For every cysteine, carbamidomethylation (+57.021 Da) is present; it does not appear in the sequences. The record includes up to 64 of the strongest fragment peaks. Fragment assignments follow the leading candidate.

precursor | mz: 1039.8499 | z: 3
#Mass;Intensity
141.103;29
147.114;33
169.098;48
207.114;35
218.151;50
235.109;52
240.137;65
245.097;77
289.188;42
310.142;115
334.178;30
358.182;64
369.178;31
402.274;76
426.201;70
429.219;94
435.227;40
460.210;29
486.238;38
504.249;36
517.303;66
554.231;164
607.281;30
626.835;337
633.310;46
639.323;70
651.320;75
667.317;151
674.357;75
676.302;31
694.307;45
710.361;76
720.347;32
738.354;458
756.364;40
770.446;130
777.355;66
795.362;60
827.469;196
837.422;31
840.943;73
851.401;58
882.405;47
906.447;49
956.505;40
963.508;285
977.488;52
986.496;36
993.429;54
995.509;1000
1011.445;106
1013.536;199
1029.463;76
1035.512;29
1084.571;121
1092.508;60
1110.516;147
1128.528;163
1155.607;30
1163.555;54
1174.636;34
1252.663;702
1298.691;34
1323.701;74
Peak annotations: 147.11 (y1+ +K), 218.15 (y2+ +A), 289.19 (y3+ +A), 402.27 (y4+ +L), 517.30 (y5+ +D), 770.45 (y8+ +PGV), 827.47 (y9+ +G), 956.51 (y10+ +E), 1013.54 (y11+ +G), 1084.57 (y12+ +A), 1155.61 (y13+ +A), 1252.66 (y14+ +P), 626.84 (y14++), 1323.70 (y15+ +A), 840.94 (y18++ +PM[+15.9949]L), 995.51 (y21++ +PPD), 235.11 (b2+ +SF), 334.18 (b3+ +V), 435.23 (b4+ +T), 756.36 (b7+ +SFS), 1029.46 (b10+ +GSE), 1128.53 (b11+ +V), 963.51 (y21-CH4SO++), 986.50 (y21-H2O++), 504.25 (b5-H2O+), 651.32 (b6-H2O+), 738.35 (b7-H2O+), 882.41 (b9-H2O+), 1011.45 (b10-H2O+), 1110.52 (b11-H2O+), 207.11 (a2+), 141.10 (int. AP-CO), 169.10 (int. AP), 240.14 (int. APA), 245.10 (int. PM[+15.9949]), 310.14 (int. PPD), 358.18 (int. PM[+15.9949]L), 369.18 (int. PGVD), 426.20 (int. PAAGE), 429.22 (int. PM[+15.9949]LA), 554.23 (int. PPDPM[+15.9949]), 667.32 (int. PPDPM[+15.9949]L)
Likeliest peptide: SFVTSFSGSEVPPDPM[+15.9949]LAPAAGEGPGVDLAAK
Confidence: 99%
Lower-ranked matches: none close
Modifications: oxidation on M16
Formula: C138H213N33O47S
Calculated monoisotopic mass: 3116.5012 Da
Matched intensity: 84%
Bond coverage: 20 of 31
From protein: Nicotinate phosphoribosyltransferase (NAPRT, Q6XQN6)
Position in protein: 214-245
Species: Homo sapiens
Observed mass: 3116.528 Da
Residues the ladder does not order: S1-F2, S5-S7, G8-E10, P12-D14, P15-L17, P25-V27

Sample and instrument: Derived from Homo sapiens. The experiment used HCD for fragmentation.